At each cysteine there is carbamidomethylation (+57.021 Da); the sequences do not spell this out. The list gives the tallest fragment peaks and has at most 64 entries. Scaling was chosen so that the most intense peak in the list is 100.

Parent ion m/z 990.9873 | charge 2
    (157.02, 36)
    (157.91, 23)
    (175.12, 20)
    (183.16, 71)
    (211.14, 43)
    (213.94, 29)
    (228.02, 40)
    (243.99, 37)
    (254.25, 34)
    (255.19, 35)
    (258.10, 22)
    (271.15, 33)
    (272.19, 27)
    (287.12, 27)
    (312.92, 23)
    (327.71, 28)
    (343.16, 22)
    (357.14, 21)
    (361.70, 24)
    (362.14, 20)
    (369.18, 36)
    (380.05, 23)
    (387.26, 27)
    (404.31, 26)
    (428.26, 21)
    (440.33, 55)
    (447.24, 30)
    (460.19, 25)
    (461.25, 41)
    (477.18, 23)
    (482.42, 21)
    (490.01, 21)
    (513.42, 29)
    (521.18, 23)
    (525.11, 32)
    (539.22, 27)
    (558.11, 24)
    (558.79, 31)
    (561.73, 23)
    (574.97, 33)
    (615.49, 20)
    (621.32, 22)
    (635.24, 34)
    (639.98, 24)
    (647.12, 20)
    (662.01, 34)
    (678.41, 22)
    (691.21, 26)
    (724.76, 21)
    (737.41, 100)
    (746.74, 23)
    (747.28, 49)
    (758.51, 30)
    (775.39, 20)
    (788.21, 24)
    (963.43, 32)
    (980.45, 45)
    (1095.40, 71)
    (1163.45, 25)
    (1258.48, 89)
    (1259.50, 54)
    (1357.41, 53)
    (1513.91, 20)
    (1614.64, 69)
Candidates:
#1 GVPLTGVVYDQDLYGGGDR (very high)
PTMs: none
Bond coverage: 12 of 18
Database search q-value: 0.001
Neutral mass: 1979.960 Da
Stretches of unproven order: G1-V2, T5-G6, Q11-D12, L13-Y14, G16-D18
Explained peaks:
* 175.12 = y1
* 404.31 = y4
* 461.25 = y5
* 737.41 = y7
* 980.45 = y9
* 1095.40 = y10
* 1258.48 = y11
* 1357.41 = y12
* 1614.64 = y15
* 157.02 = b2
* 254.25 = b3
* 525.11 = b6
* 539.22 = y10-H2O²⁺
* 1259.50 = y11 iso1

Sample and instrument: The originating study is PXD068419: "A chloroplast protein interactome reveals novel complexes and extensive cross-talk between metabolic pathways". The origin of the sample is Chlamydomonas reinhardtii. Cleavage enzyme: trypsin. Mass spectrometer: Orbitrap Fusion Lumos. The fragment scans are low resolution (about ±0.5 m/z).